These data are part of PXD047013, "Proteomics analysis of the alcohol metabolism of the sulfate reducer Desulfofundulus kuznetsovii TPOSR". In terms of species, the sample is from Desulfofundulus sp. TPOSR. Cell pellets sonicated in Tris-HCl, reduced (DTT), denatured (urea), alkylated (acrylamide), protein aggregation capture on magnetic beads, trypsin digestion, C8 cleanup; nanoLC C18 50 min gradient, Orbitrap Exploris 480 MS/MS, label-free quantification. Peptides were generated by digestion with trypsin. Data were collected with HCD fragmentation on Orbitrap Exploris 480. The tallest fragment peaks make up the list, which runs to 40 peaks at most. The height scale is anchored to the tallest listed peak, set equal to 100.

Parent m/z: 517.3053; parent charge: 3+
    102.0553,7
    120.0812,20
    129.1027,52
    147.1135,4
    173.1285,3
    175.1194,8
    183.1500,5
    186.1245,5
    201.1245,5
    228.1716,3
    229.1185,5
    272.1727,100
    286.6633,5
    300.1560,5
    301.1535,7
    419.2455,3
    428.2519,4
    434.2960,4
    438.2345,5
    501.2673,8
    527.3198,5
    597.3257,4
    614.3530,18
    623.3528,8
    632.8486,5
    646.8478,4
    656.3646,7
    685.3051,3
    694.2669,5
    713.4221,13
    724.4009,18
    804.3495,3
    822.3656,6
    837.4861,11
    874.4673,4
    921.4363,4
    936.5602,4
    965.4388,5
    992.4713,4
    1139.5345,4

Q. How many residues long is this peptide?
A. Number of residues: 15.

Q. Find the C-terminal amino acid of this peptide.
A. K (lysine).

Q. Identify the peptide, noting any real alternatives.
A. KGDTVLVLTGKYAGK
How sure: 99%
Alternative assignments: none

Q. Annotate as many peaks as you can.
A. y1-H2O+ 129.1027 | b6+ 614.3530 | y7+ 724.4009 | b7+ 713.4221 | y8+ 837.4861 | b5+ 501.2673 | y6+ 623.3528 | b3+ 301.1535 | b2+ 186.1245 | y4+ 438.2345 | b6-NH3+ 597.3257 | y9+ 936.5602 | y1+ 147.1135 | y8++ 419.2455
Likely also present: KVEAVEFAVKYDDGKDPR (4+), giving y1+ 175.1194 | b2+ 228.1716 | y2+ 272.1727 | b4+ 428.2519 | b5+ 527.3198 | b6+ 656.3646 | b8+ 874.4673 | y8+ 965.4388